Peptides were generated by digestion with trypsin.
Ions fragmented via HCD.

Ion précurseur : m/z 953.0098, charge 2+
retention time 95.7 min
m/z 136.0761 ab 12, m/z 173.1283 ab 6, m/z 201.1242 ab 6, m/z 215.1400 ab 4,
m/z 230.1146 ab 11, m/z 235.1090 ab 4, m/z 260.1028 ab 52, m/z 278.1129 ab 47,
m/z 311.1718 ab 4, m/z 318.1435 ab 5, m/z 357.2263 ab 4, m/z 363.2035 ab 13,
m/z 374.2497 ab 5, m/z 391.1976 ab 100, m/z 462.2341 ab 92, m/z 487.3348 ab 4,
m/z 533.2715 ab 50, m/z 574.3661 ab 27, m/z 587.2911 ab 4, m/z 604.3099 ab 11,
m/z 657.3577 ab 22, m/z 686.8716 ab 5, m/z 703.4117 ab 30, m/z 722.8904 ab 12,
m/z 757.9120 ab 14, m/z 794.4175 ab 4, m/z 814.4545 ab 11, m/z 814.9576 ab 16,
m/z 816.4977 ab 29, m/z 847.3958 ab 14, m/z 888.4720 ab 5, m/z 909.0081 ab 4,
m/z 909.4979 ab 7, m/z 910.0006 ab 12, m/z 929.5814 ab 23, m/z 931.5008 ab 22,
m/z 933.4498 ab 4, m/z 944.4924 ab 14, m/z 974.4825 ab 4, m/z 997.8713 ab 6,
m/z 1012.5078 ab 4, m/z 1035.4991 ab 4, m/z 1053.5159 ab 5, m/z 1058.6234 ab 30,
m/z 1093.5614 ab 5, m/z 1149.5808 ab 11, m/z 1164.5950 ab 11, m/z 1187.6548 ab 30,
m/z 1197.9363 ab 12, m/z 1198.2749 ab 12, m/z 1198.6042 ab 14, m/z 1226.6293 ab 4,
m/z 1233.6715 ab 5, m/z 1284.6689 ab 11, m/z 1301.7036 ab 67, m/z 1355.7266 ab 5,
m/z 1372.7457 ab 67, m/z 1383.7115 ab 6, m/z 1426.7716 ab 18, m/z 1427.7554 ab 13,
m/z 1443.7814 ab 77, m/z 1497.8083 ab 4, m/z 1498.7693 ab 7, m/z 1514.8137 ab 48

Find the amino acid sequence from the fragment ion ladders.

For precursor m/z 953.0098 and charge 2+: neutral mass 1904.005 Da.

y-ion series, C-terminus onward, starting at 19.018 (water plus a proton):
y? 374.2497: +355.2319 = an unassigned stretch
y? 487.3348: +113.0851 = L/I
y? 574.3661: +87.0313 = S
y? 703.4117: +129.0456 = E
y? 816.4977: +113.0860 = L/I
y? 929.5814: +113.0837 = L/I
y? 1058.6234: +129.0420 = E
y? 1187.6548: +129.0314 = E
y? 1301.7036: +114.0488 = N
y? 1372.7457: +71.0421 = A
y? 1443.7814: +71.0357 = A
y? 1514.8137: +71.0323 = A
The gap from the last y ion to the whole peptide (MH+) is 390.20, which corresponds to an unassigned stretch

b fragments, read from the N-terminus, starting with one proton (1.007):
b2 278.1129: +277.1056 = maybe N + Y; order not shown
b3 391.1976: +113.0847 = L/I
b4 462.2341: +71.0365 = A
b5 533.2715: +71.0374 = A
b6 604.3099: +71.0384 = A
b8 847.3958: +243.0859 = maybe D + Q, or E + N, or G + W; order not shown

These steps get as far as {277.1056}LAAANEELLESL{355.2319}, leaving the gaps open. L is written for L/I.

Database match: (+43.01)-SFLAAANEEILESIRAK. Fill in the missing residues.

(+43.01)-SF weighs 277.106, for the gap of 277.1056.
RAK weighs 355.233, for the gap of 355.2319.
Its calculated mass is 1904.000 Da, and the precursor gives 1904.005.

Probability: 99%
Identified fragments: 201.1242: y2-NH3, 260.1028: b2-H2O, 278.1129: b2, 357.2263: y3-NH3, 363.2035: a3, 374.2497: y3, 391.1976: b3, 462.2341: b4, 487.3348: y4, 533.2715: b5, 574.3661: y5, 604.3099: b6, 686.8716: y12++, 703.4117: y6, 757.9120: y14++, 814.4545: y15++, 814.9576: y15++ iso1, 816.4977: y7, 847.3958: b8, 929.5814: y8, 944.4924: precursor-NH3++, 1058.6234: y9, 1187.6548: y10, 1284.6689: y11-NH3, 1301.7036: y11, 1355.7266: y12-NH3, 1372.7457: y12, 1443.7814: y13, 1497.8083: y14-NH3, 1514.8137: y14